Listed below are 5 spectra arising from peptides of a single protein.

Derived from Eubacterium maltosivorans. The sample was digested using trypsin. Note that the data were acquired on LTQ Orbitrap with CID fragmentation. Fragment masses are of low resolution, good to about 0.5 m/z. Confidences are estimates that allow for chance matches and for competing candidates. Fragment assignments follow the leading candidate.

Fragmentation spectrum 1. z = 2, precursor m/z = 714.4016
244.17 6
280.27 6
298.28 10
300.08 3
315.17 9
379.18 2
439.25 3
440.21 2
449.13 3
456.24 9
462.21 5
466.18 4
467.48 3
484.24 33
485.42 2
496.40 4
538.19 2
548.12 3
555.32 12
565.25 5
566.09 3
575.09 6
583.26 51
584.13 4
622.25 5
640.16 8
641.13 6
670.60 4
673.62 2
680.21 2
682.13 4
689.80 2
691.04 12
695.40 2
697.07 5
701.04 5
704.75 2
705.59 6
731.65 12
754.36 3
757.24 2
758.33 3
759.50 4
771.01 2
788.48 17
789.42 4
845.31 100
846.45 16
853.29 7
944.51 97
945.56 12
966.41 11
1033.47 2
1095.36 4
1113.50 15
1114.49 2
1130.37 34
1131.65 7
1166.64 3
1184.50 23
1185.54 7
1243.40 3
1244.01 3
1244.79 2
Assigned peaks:
244.17: y2
280.27: b3-H2O
298.28: b3
315.17: y3
456.24: a4
462.21: y4
466.18: b4-H2O
484.24: b4
485.42: b4 M+1
555.32: a5
565.25: b5-H2O
575.09: y5
583.26: b5
584.13: b5 M+1
640.16: b6
731.65: y7
754.36: b8
788.48: y8
789.42: y8 M+1
845.31: y9
846.45: y9 M+1
853.29: b9
944.51: y10
945.56: y10 M+1
966.41: b10
1113.50: b11
1114.49: b11 M+1
1130.37: y11
1166.64: b12-H2O
1184.50: b12
1185.54: b12 M+1
Proposed peptide: SPLWVGGGVIFAPK, 0.99

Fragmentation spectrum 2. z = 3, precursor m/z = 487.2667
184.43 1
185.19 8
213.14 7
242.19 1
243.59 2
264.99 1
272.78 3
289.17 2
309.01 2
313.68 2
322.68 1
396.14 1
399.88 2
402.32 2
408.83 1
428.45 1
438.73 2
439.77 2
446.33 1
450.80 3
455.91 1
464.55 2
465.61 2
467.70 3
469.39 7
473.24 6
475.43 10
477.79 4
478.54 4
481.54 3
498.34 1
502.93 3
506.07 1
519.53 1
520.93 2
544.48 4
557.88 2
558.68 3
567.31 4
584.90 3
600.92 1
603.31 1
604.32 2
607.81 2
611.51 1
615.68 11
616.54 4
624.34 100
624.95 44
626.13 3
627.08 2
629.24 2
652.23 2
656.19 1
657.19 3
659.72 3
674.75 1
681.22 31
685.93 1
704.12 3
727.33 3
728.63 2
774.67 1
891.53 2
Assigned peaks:
185.19: a2
213.14: b2
473.24: y4
502.93: y9++
544.48: y5
615.68: y11-H2O++
624.34: y11++
681.22: y12++
891.53: y8
Proposed peptide: VLDQLTMDAPKTK, 0.99

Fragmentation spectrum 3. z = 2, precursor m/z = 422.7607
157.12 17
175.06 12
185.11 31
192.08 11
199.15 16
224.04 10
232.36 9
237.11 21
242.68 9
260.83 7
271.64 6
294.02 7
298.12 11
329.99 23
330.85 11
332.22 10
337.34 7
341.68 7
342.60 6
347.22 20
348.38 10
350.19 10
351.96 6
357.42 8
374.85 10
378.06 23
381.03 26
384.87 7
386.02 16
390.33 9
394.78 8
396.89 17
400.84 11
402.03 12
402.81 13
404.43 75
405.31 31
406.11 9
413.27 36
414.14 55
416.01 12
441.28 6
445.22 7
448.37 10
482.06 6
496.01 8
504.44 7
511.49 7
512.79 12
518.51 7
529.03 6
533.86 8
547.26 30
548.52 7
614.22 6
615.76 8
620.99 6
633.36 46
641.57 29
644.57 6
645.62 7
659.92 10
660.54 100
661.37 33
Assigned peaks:
157.12: a2
185.11: b2
298.12: b3
347.22: y3
414.14: precursor-H2O++
448.37: y4
547.26: y5
660.54: y6
661.37: y6 M+1
Proposed peptide: ALIVTAEK, 0.90

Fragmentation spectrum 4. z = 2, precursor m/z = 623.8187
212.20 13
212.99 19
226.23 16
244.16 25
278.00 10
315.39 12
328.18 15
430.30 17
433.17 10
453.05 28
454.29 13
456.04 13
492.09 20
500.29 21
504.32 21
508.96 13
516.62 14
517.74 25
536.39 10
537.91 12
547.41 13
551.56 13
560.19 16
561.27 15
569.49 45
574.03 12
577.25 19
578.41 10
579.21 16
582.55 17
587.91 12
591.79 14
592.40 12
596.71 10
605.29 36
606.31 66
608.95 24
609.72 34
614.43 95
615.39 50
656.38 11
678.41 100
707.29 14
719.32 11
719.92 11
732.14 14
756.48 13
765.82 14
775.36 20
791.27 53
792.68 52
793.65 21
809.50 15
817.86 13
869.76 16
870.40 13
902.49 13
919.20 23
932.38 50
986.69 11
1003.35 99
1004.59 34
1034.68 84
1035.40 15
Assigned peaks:
212.99: b2
244.16: y2
328.18: b3
430.30: y4
456.04: b4
517.74: y9++
560.19: y5-NH3
569.49: b5
577.25: y5
578.41: y5 M+1
614.43: precursor-H2O++
678.41: y6
791.27: y7
932.38: b8
1003.35: b9
1034.68: y9
Proposed peptide: VLDQLTM(+15.99)DAPK, 0.99

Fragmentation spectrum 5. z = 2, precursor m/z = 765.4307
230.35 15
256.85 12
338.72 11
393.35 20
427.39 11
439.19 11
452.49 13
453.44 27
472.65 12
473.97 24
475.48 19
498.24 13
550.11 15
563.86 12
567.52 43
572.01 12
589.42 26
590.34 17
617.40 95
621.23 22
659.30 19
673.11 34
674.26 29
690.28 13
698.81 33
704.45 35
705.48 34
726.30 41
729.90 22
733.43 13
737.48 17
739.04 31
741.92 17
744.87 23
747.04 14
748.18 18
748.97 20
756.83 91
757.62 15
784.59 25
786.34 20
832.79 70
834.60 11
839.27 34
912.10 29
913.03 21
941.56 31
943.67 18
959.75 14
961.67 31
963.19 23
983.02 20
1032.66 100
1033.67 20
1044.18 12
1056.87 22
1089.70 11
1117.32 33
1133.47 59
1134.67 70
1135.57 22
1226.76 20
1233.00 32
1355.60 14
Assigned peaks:
498.24: b5
567.52: y10++
589.42: y5
704.45: y6
756.83: precursor-H2O++
832.79: y7
941.56: b9
943.67: y8-H2O
961.67: y8
1032.66: y9
1033.67: y9 M+1
1133.47: y10
1233.00: y11
Proposed peptide: ALIVTAEKDDTVVR, 0.99

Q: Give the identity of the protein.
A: Large ribosomal subunit protein uL4 (rplD, A0A4P9C855).

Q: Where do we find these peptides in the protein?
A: SPLWVGGGVIFAPK (80-93), VLDQLTMDAPK (125-135), VLDQLTMDAPKTK (125-137), ALIVTAEK (151-158), ALIVTAEKDDTVVR (151-164).

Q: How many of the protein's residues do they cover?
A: Sequence coverage: 41/206 residues, 20%.